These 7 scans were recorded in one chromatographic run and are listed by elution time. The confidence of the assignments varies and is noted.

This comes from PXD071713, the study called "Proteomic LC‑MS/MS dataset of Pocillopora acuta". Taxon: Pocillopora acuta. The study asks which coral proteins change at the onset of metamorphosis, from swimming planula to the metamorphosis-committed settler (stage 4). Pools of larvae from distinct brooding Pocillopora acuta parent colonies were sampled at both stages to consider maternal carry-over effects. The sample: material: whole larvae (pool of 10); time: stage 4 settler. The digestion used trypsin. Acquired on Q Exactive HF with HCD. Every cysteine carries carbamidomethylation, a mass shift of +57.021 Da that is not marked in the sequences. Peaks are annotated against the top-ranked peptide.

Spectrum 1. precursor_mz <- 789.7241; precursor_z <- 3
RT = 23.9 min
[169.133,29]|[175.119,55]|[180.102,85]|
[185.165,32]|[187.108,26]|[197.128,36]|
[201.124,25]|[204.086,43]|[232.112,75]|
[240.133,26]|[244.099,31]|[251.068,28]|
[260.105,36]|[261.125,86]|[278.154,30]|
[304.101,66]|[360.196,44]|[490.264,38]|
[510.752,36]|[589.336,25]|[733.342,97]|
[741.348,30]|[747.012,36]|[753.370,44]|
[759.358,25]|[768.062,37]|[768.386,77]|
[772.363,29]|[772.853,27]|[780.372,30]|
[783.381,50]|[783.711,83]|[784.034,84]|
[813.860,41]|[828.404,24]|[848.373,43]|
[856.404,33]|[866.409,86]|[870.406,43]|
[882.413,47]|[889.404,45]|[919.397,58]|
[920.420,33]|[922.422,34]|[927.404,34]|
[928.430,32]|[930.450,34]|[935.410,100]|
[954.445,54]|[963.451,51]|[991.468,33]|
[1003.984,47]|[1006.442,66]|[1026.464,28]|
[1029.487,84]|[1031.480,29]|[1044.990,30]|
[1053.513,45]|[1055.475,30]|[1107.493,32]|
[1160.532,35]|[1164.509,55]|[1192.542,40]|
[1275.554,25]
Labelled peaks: y1 +R 175.119, y4 +LSD 490.264, y7 +GAD 733.342, y8 +D 848.373, y9 +S 935.410, y10 +A 1006.442, y11 +T 1107.493, y12 +G 1164.509, y17 2+ 866.409, y18 2+ +K 930.450, y19 2+ +F 1003.984, y20 2+ +V 1053.513, b2 +LM(ox) 261.125, b3 +V 360.196, y13-NH3 1275.554, y15-H2O 2+ 759.358, b2-CH4SO 197.128, p-CH4SO 3+ 768.062, p-H2O 3+ 783.381, p-NH3 3+ 783.711
Shortlist:
  LM(ox)VFKPVKDQGTASDGADLSDR picked at isotope +1 - 0.99
Modified residues: oxidation on M2 | Elemental formula: C100H164N28O36S | Theoretical neutral mass: 2365.1584 Da | Explained intensity: 38% | Residues the ladder does not order: L1-M2, P6-Q10, G16-D18, L19-D21

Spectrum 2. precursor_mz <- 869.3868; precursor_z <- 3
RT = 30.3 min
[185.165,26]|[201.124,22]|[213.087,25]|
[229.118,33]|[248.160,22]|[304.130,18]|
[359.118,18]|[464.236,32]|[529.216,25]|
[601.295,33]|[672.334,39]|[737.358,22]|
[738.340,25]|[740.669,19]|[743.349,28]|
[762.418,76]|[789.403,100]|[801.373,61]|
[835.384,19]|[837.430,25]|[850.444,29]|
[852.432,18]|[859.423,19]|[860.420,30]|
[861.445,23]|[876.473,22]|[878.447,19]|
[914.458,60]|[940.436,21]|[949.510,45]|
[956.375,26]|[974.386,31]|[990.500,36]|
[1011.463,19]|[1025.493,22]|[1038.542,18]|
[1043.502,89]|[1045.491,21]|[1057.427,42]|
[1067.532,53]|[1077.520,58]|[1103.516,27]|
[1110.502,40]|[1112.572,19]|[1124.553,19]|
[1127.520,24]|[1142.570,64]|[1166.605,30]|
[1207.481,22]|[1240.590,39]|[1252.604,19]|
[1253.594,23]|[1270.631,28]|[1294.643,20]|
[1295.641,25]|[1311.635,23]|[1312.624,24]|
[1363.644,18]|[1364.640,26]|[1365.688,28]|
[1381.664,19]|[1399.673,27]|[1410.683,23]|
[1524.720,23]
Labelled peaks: y2 +TK 248.160, y4 +SE 464.236, y5 +H 601.295, y6 +A 672.334, y7 +E 801.373, y8 +I 914.458, y9 +E 1043.502, y10 +V 1142.570, y11 +Q 1270.631, y12 +E 1399.673, y9-H2O 1025.493, y10-H2O 1124.553, y11-NH3 1253.594, y12-H2O 1381.664, b10-H2O 1057.427
Shortlist:
  TPDDEDSTLTMEQVEIEAHSETK picked at isotope +1 - 0.99
Modified residues: none | Elemental formula: C106H169N27O47S | Theoretical neutral mass: 2604.1385 Da | Explained intensity: 29% | Residues the ladder does not order: T1-M11, S20-E21, T22-K23

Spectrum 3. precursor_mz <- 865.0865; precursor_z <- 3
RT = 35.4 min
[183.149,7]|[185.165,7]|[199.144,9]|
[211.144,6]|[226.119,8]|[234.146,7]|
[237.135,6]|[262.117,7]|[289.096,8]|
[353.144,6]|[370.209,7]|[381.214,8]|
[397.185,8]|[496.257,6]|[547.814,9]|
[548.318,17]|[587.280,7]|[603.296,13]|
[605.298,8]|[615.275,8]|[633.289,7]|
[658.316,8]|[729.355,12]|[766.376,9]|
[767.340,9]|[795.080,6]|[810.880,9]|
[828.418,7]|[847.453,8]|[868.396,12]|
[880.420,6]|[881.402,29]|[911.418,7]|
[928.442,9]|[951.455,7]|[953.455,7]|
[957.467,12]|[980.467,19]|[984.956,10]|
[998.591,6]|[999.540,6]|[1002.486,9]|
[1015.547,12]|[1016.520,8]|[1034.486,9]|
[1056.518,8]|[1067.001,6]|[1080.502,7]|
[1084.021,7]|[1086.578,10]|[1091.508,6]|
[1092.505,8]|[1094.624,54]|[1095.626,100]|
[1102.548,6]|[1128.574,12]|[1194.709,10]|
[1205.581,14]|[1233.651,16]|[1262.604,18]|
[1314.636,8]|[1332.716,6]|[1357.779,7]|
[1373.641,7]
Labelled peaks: y7 767.340, y8 +I 880.420, y9 +A 951.455, y10 +E 1080.502, y15 2+ 810.880, y17 2+ +SN 911.418, y18 2+ +F 984.956, y19 2+ +V 1034.486, y20 2+ +V 1084.021, b3 +GFG 262.117, y12-NH3 1262.604, y19-CH4SO 2+ 1002.486, b9-H2O 953.455
Shortlist:
  GFGYVVFSNPEDAKEAISTM(ox)AGER picked at isotope +2 - 0.90
Modified residues: oxidation on M20 | Elemental formula: C113H171N29O39S | Theoretical neutral mass: 2590.2010 Da | Explained intensity: 16% | Residues the ladder does not order: G1-G3, S8-N9, P10-K14, S18-R24

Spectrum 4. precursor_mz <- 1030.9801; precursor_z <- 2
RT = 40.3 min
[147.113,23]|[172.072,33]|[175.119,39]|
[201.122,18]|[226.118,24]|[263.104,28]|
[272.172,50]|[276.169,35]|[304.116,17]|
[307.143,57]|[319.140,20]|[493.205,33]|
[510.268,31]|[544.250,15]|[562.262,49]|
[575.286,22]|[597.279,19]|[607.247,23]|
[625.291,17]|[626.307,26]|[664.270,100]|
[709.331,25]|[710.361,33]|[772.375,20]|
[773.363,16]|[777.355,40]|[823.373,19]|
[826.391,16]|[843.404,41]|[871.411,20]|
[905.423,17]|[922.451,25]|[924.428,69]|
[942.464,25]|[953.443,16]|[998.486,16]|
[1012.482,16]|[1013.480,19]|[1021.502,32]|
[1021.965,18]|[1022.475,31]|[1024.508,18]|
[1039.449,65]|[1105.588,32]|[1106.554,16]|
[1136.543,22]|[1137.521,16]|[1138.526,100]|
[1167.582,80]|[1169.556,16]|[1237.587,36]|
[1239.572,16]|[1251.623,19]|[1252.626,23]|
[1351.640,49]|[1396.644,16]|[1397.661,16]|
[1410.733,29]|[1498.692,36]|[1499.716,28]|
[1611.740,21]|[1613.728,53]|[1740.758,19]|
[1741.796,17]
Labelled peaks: y1 +K 147.113, y2 +C 307.143, y4 +GE 493.205, y5 +N 607.247, y6 +G 664.270, y7 +L 777.355, y8 +F 924.428, y9 +D 1039.449, y10 +V 1138.526, y11 +V 1237.587, y12 +N 1351.640, y13 +F 1498.692, y14 +D 1613.728, y15 2+ +K 871.411, b2 +GN 172.072, b3 +F 319.140, b5 +KD 562.262, b6 +F 709.331, b7 +N 823.373, b8 +V 922.451, b9 +V 1021.502, b10 +D 1136.543, b5-H2O 544.250, b8-NH3 905.423, p-NH3 2+ 1021.965, int. DF 263.104, int. FK 276.169, p-NH3 2+ isotope 1022.475
Shortlist:
  GNFKDFNVVDFLGNGECK picked at isotope +1 - 0.99
Modified residues: only the fixed ones | Elemental formula: C91H134N24O29S | Theoretical neutral mass: 2058.9469 Da | Explained intensity: 55% | Residues the ladder does not order: G1-N2, G15-E16

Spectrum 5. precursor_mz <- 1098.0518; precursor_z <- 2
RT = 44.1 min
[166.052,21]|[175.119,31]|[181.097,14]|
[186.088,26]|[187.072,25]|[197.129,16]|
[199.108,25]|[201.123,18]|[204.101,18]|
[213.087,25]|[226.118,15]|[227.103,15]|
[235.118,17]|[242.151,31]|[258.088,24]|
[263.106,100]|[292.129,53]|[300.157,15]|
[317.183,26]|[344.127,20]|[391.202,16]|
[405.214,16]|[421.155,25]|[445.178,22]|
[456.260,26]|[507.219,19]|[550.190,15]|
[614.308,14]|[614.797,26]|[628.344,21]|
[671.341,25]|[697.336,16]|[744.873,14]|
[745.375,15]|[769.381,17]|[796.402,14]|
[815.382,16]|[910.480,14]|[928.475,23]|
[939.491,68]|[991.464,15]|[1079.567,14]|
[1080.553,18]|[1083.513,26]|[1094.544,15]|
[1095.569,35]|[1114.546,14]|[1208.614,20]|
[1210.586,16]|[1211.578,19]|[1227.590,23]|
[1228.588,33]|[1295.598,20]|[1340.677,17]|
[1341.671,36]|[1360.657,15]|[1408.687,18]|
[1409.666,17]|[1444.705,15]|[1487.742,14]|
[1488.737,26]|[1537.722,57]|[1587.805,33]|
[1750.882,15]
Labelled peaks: y2 +QG 204.101, y3 +L 317.183, b9 815.382, b10 +I 928.475, b13 +NAD 1228.588, b13 2+ 614.797, b14 +I 1341.671, b14 2+ 671.341, b15 +F 1488.737, b15 2+ 744.873, b16 +V 1587.805, b17 +Y 1750.882, y2-H2O 186.088, y2-NH3 187.072, y3-NH3 300.157, b10-H2O 910.480, b13-H2O 1210.586, int. VYQ 391.202, int. YQL 405.214, b15 2+ isotope 745.375
Shortlist:
  KTGN(deam)GVGAEINADIFVYQLQG - 0.80

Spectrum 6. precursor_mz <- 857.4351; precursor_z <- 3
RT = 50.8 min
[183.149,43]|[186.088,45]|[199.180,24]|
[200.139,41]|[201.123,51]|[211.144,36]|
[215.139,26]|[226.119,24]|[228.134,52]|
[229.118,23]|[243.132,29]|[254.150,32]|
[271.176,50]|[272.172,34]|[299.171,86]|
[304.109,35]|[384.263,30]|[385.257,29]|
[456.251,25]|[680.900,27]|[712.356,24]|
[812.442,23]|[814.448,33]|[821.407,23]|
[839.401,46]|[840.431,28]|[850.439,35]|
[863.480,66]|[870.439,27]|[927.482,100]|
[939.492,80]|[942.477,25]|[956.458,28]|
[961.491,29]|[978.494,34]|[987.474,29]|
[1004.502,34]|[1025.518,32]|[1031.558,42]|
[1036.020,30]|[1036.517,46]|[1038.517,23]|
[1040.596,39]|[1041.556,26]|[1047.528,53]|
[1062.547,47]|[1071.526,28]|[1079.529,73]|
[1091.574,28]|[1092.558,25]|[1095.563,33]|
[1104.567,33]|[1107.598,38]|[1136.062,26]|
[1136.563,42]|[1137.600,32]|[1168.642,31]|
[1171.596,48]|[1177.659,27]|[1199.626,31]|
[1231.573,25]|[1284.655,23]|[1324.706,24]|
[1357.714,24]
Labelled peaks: y7 927.482, y9 +MI 1171.596, y13 2+ 821.407, y18 2+ 1036.020, y19 2+ +S 1079.529, y20 2+ +L 1136.062, b3 +GGA 186.088, b4 +L 299.171, b18 2+ 870.439, y7-CH4SO 863.480, y9-CH4SO 1107.598, y19-CH4SO 2+ 1047.528, a4 271.176, y18 2+ isotope 1036.517, y20 2+ isotope 1136.563
Shortlist:
  GGALLSSTSGPGYHIMIPFLTM(ox)FR picked at isotope +1 - 0.85
Modified residues: oxidation on M22 | Elemental formula: C117H181N29O32S2 | Theoretical neutral mass: 2568.2869 Da | Explained intensity: 32% | Residues the ladder does not order: G1-A3, S7-P11, G12-I15, M16-I17, F19-R24

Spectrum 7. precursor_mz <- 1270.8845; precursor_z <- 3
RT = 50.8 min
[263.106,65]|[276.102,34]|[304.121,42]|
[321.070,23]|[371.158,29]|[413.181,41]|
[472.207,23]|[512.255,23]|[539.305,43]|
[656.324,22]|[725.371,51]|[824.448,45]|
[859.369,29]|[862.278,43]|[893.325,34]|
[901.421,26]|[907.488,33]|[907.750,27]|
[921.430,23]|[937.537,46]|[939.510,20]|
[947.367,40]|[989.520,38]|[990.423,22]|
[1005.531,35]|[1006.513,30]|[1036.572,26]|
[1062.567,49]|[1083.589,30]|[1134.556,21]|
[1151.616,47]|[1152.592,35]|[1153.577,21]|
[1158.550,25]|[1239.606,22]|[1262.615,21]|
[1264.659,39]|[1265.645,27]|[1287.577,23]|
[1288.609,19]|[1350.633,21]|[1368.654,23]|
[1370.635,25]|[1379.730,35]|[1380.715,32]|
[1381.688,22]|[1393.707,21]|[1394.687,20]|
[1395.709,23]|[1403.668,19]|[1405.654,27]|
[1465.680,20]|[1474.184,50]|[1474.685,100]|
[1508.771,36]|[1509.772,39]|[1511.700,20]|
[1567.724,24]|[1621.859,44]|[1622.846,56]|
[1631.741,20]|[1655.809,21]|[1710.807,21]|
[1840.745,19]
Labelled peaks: y4 539.305, y6 +AD 725.371, y7 +V 824.448, y8 +L 937.537, y10 +DV 1151.616, y12 +DI 1379.730, y13 +E 1508.771, y14 +L 1621.859, y25 2+ 1474.184, b8 862.278, y25-NH3 2+ 1465.680, int. PSTGE 472.207, y25 2+ isotope 1474.685, y13 isotope 1509.772
Shortlist:
  DCDPSTGEPDEEGYEDEYVLEDIDVLVADHVQR picked at isotope +2 - 0.90
Modified residues: only the fixed ones | Elemental formula: C160H238N40O66S | Theoretical neutral mass: 3807.6218 Da | Explained intensity: 31% | Residues the ladder does not order: D1-E8, P9-V19, D22-I23, D24-V25, A28-D29, H30-R33